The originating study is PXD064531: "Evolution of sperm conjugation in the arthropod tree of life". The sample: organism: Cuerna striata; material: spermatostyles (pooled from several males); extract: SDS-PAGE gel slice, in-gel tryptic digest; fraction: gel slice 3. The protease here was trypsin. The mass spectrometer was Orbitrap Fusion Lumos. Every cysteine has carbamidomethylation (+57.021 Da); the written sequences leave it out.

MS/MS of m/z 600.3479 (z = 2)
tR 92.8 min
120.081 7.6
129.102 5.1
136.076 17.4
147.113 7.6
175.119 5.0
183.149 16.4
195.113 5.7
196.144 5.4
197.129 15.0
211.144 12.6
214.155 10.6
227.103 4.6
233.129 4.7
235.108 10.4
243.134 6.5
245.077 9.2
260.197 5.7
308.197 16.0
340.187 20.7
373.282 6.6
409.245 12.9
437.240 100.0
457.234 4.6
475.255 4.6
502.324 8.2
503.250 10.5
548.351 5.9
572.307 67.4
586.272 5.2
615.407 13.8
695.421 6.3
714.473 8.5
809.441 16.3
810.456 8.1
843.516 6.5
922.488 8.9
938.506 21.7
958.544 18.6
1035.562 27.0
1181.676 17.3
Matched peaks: y1 +K at 147.113, y2 +L at 260.197, y3 +L at 373.282, y4 +E at 502.324, y5 +I at 615.407, y6 +V at 714.473, y7 +E at 843.516, y8 +D at 958.544, y1-H2O at 129.102, b8-H2O at 922.488, b9-H2O at 1035.562, a2 at 214.155
Rank 1: QIDEVIELLK [confident]
Theoretical neutral mass: 1198.6809 Da
Mass error: +0.3 ppm
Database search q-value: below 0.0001
Neutral mass: 1198.681 Da